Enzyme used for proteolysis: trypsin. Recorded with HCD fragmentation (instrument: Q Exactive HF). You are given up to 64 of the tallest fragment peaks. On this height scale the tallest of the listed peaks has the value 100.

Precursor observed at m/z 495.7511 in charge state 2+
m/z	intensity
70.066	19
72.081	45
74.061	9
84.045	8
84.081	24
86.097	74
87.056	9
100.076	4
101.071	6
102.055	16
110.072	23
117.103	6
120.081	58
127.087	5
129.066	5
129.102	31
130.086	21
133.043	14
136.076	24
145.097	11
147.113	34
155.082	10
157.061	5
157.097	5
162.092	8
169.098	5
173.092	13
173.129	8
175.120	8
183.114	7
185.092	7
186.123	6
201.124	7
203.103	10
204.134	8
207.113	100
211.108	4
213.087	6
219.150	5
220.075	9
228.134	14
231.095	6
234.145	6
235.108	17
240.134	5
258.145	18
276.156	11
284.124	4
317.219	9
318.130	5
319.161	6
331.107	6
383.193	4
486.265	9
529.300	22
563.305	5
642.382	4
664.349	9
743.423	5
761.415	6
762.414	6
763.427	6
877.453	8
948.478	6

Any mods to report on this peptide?
Yes, as follows: carbamidomethylation on C1.

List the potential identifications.
  C[+57.0215]STLPDGLK, 0.99

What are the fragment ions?
mz,ion
86.097,imm. L/I
147.113,y1
129.102,y1-18
84.081,imm. K-17
529.300,y5
130.086,y1-17
70.066,imm. P
133.043,a1
220.075,a2
317.219,y3
74.061,imm. T
331.107,b3-18
743.423,y7
383.193,LPDG internal
642.382,y6

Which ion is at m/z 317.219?
What appears at m/z 317.219 is y3, namely the last 3 residues (GLK), charge 1+.

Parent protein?
Ribosomal L1 domain-containing protein (CELE_F53F4.11, Q20720, Caenorhabditis elegans), residues 445 to 453.

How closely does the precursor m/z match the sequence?
Compared with the calculated m/z (495.7499), the error amounts to +2.5 ppm.

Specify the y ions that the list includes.
y1, y3, y5, y6 and y7.